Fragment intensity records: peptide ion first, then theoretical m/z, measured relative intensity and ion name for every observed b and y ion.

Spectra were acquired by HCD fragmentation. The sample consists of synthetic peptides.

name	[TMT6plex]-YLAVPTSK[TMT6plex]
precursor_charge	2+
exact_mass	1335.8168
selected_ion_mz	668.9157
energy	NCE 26
| M/Z | Relative intensity | Ion |
| :--- | :--- | :--- |
| 376.276 | 0.04 | y1 |
| 393.234 | 0.19 | b1 |
| 463.308 | 0.04 | y2 |
| 506.318 | 0.19 | b2 |
| 564.355 | 0.02 | y3 |
| 577.355 | 0.35 | b3 |
| 661.408 | 1.00 | y4 |
| 676.423 | 0.70 | b4 |
| 760.477 | 0.16 | y5 |
| 831.514 | 0.17 | y6 |
| 874.524 | 0.01 | b6 |
| 944.598 | 0.13 | y7 |

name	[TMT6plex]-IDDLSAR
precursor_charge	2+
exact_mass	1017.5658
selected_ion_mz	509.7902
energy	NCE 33
| M/Z | Relative intensity | Ion |
| :--- | :--- | :--- |
| 175.119 | 0.61 | y1 |
| 246.156 | 0.03 | y2 |
| 333.188 | 0.04 | y3 |
| 343.254 | 0.12 | b1 |
| 446.272 | 1.00 | y4 |
| 458.281 | 0.32 | b2 |
| 561.299 | 0.33 | y5 |
| 573.308 | 0.96 | b3 |
| 676.326 | 0.13 | y6 |
| 686.392 | 0.20 | b4 |
| 773.424 | 0.24 | b5 |
| 844.461 | 0.17 | b6 |

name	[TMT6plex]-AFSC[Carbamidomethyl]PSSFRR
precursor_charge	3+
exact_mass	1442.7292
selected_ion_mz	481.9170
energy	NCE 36
| M/Z | Relative intensity | Ion |
| :--- | :--- | :--- |
| 166.114 | 0.02 | y2 2+ |
| 175.119 | 1.00 | y1 |
| 301.207 | 0.30 | b1 |
| 326.680 | 0.02 | y5 2+ |
| 331.220 | 0.04 | y2 |
| 375.206 | 0.33 | y6 2+ |
| 448.276 | 0.53 | b2 |
| 455.222 | 0.10 | y7 2+ |
| 478.288 | 0.03 | y3 |
| 498.738 | 0.06 | y8 2+ |
| 535.308 | 0.76 | b3 |
| 565.320 | 0.13 | y4 |
| 572.272 | 0.18 | y9 2+ |
| 635.316 | 0.46 | b9 2+ |
| 652.353 | 0.11 | y5 |
| 695.338 | 0.36 | b4 |
| 749.405 | 0.22 | y6 |
| 879.423 | 0.03 | b6 |
| 909.436 | 0.03 | y7 |
| 966.455 | 0.03 | b7 |
| 1113.524 | 0.03 | b8 |

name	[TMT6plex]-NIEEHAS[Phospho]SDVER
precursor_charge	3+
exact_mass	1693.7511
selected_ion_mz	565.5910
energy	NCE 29
| M/Z | Relative intensity | Ion |
| :--- | :--- | :--- |
| 175.119 | 0.57 | y1 |
| 304.162 | 0.06 | y2 |
| 403.230 | 0.24 | y3 |
| 426.724 | 1.00 | b5 2+ |
| 457.297 | 0.11 | b2 |
| 462.243 | 0.43 | b6 2+ |
| 490.695 | 0.21 | y8 2+ |
| 555.217 | 0.21 | y9 2+ |
| 586.340 | 0.58 | b3 |
| 605.289 | 0.22 | y5 |
| 646.771 | 0.26 | b9 2+ |
| 696.306 | 0.07 | b10 2+ |
| 715.382 | 0.82 | b4 |
| 760.827 | 0.08 | b11 2+ |
| 772.287 | 0.19 | y6 |
| 843.324 | 0.06 | y7 |

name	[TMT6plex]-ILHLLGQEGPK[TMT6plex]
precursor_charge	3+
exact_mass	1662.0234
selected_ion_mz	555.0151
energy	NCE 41
| M/Z | Relative intensity | Ion |
| :--- | :--- | :--- |
| 237.168 | 0.09 | y2 2+ |
| 265.679 | 0.02 | y3 2+ |
| 297.202 | 0.85 | b3 2+ |
| 343.254 | 0.27 | b1 |
| 353.744 | 0.20 | b4 2+ |
| 376.276 | 0.25 | y1 |
| 410.286 | 0.04 | b5 2+ |
| 438.797 | 0.05 | b6 2+ |
| 456.338 | 1.00 | b2 |
| 473.328 | 0.32 | y2 |
| 502.826 | 0.02 | b7 2+ |
| 530.350 | 0.46 | y3 |
| 593.397 | 0.90 | b3 |
| 659.393 | 0.18 | y4 |
| 706.481 | 0.13 | b4 |
| 787.451 | 0.03 | y5 |
| 819.565 | 0.03 | b5 |
| 844.473 | 0.18 | y6 |
| 876.587 | 0.02 | b6 |
| 957.557 | 0.04 | y7 |

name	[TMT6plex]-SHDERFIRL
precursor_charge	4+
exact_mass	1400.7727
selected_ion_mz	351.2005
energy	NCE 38
| M/Z | Relative intensity | Ion |
| :--- | :--- | :--- |
| 132.102 | 0.08 | y1 |
| 227.634 | 0.55 | b2 2+ |
| 285.148 | 0.47 | b3 2+ |
| 285.482 | 0.13 | b5 3+ |
| 288.203 | 0.84 | y2 |
| 317.202 | 1.00 | b1 |
| 349.669 | 0.13 | b4 2+ |
| 352.732 | 0.18 | y5 2+ |
| 362.533 | 0.11 | y8 3+ |
| 401.287 | 0.39 | y3 |
| 417.253 | 0.79 | y6 2+ |
| 427.720 | 0.16 | b5 2+ |
| 454.261 | 0.21 | b2 |
| 474.767 | 0.32 | y7 2+ |
| 543.296 | 0.05 | y8 2+ |
| 548.355 | 0.45 | y4 |
| 569.288 | 0.16 | b3 |

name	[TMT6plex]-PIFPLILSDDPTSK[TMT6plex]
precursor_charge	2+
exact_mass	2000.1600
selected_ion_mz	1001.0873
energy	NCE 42
| M/Z | Relative intensity | Ion |
| :--- | :--- | :--- |
| 327.223 | 0.09 | b1 |
| 376.276 | 0.25 | y1 |
| 440.307 | 1.00 | b2 |
| 463.308 | 0.25 | y2 |
| 564.355 | 0.07 | y3 |
| 587.375 | 0.52 | b3 |
| 661.408 | 0.94 | y4 |
| 684.428 | 0.05 | b4 |
| 776.435 | 0.09 | y5 |
| 797.512 | 0.15 | b5 |
| 891.462 | 0.02 | y6 |
| 910.596 | 0.06 | b6 |
| 978.494 | 0.05 | y7 |
| 1023.680 | 0.02 | b7 |
| 1091.578 | 0.04 | y8 |
| 1204.662 | 0.02 | y9 |
| 1340.766 | 0.02 | b10 |
| 1414.799 | 0.03 | y11 |

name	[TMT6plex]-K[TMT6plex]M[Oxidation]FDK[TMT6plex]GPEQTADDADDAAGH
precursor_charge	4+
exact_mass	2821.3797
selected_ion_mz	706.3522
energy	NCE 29
| M/Z | Relative intensity | Ion |
| :--- | :--- | :--- |
| 156.077 | 1.00 | y1 |
| 213.098 | 0.51 | y2 |
| 284.135 | 0.14 | y3 |
| 294.218 | 0.03 | b1 2+ |
| 355.172 | 0.16 | y4 |
| 367.735 | 0.02 | b2 2+ |
| 470.199 | 0.11 | y5 |
| 470.951 | 0.03 | b6 3+ |
| 498.783 | 0.11 | b4 2+ |
| 546.316 | 0.14 | b8 3+ |
| 585.226 | 0.03 | y6 |
| 589.002 | 0.12 | b9 3+ |
| 622.685 | 0.15 | b10 3+ |
| 646.364 | 0.13 | b11 3+ |
| 656.263 | 0.09 | y7 |
| 684.706 | 0.22 | b12 3+ |
| 723.048 | 0.25 | b13 3+ |
| 746.727 | 0.09 | b14 3+ |
| 771.290 | 0.06 | y8 |
| 785.070 | 0.27 | b15 3+ |
| 823.412 | 0.66 | b16 3+ |
| 847.091 | 0.60 | b17 3+ |
| 870.770 | 0.40 | b18 3+ |
| 883.000 | 0.04 | b9 2+ |
| 886.317 | 0.07 | y9 |
| 889.777 | 0.62 | b19 3+ |
| 913.921 | 0.07 | y16 2+ |